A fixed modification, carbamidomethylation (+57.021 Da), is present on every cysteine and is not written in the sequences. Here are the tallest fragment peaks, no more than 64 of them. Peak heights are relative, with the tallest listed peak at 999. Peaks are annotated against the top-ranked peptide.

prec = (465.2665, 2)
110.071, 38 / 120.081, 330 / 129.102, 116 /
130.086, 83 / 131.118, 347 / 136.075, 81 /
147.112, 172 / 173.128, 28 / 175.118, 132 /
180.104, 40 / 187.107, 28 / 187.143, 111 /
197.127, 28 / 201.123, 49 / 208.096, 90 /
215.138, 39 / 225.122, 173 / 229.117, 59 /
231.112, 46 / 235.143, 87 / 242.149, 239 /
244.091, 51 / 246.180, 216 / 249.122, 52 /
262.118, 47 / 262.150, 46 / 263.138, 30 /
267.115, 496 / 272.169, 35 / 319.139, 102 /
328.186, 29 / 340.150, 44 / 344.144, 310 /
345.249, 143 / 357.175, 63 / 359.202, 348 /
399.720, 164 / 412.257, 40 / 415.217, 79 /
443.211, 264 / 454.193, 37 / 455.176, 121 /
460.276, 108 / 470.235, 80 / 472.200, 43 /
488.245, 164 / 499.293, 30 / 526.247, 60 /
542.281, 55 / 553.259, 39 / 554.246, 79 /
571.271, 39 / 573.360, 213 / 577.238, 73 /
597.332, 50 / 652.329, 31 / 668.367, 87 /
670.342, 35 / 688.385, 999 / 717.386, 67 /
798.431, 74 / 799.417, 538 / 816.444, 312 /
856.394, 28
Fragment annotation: 129.10 (y1-18); 130.09 (y1-17); 147.11 (y1); 201.12 (DL-28 internal); 225.12 (b2-17); 229.12 (DL internal); 242.15 (b2); 244.09 (QD internal); 246.18 (y2); 328.19 (LDV internal); 340.15 (b3-17); 344.14 (DLD internal); 345.25 (y3); 357.18 (b3); 399.72 (y7-18(2+)); 443.21 (DLDV internal); 460.28 (y4); 472.20 (QDLD internal); 573.36 (y5); 688.39 (y6); 798.43 (y7-18); 799.42 (y7-17); 816.44 (y7)
Sequences that fit:
  LQDLDVVK | 0.99
Calculated mass: 928.5229 Da
Precursor error: -4.8 ppm
Bond coverage: 7 of 7
Source protein: E3 ubiquitin-protein ligase HERC2 (HERC2, O95714)
Organism: Homo sapiens
Observed mass: 928.518 Da
Stretches of unproven order: none

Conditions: Origin (species): Homo sapiens. Peptides were produced with trypsin as the protease. The spectra were recorded with HCD fragmentation.